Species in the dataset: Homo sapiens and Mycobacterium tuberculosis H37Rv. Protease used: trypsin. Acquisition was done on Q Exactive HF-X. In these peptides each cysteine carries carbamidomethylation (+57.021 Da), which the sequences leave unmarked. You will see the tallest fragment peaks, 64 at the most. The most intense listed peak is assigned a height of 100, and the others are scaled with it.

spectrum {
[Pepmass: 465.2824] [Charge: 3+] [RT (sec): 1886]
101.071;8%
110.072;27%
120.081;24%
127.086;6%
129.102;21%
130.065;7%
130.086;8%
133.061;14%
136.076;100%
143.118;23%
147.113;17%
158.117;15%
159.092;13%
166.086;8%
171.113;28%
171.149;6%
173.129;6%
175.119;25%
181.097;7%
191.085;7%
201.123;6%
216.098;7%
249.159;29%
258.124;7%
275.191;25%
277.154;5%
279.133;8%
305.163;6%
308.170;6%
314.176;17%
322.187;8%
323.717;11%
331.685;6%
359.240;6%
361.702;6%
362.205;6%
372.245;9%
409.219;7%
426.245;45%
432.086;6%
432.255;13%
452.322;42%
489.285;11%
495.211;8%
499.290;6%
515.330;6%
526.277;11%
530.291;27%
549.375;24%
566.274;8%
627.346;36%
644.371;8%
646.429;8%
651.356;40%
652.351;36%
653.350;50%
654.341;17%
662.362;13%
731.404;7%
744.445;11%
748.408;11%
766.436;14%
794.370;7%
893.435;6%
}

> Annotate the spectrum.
[(175.119, "y1"), (426.245, "y4"), (651.356, "y6"), (748.408, "y7"), (452.322, "b4"), (549.375, "b5"), (275.191, "b5 2+"), (646.429, "b6"), (323.717, "b6 2+"), (372.245, "b7 2+"), (409.219, "y4-NH3"), (101.071, "immonium Q")]

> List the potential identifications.
- KPLLPPPPQPPGR | 99%

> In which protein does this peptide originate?
Uncharacterized glycosyl hydrolase Rv3401 (Rv3401, P9WN13, Mycobacterium tuberculosis), residues 764 to 776.

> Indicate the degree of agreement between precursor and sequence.
We calculate m/z 465.2820, so the error is +0.9 ppm.

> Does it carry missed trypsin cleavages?
None present.